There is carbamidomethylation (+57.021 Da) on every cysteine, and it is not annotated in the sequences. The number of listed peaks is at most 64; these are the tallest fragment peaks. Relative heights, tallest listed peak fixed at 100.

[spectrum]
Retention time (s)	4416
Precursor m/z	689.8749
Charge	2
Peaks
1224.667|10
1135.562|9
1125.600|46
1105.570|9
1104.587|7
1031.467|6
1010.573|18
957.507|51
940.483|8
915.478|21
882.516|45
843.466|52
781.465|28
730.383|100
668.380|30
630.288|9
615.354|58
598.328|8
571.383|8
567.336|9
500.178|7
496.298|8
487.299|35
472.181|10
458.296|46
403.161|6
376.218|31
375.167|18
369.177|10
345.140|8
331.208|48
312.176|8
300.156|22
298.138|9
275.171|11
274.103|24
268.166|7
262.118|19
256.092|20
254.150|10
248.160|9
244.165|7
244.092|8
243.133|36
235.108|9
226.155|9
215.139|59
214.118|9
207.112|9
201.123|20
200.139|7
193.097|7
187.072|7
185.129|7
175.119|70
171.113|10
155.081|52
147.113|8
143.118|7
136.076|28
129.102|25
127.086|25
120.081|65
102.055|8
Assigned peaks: 127.086 a2, 155.081 b2, 175.119 y1, 226.155 a3, 254.150 b3, 312.176 y2, 345.140 int. DQT, 369.177 b4, 496.298 y4, 567.336 y5, 668.380 y6, 781.465 y7, 882.516 y8, 1010.573 y9, 1125.600 y10, 1224.667 y11
Plausible peptides:
1. GPVDQTLTAAIHR: near certain, 99%
Chemical formula: C59H99N19O19
Mass error: -0.9 ppm
Explained intensity: 28%
Bonds covered: 10 of 12
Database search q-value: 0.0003
Observed mass: 1377.735 Da

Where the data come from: For digestion, trypsin was used. MS instrument: Q Exactive HF.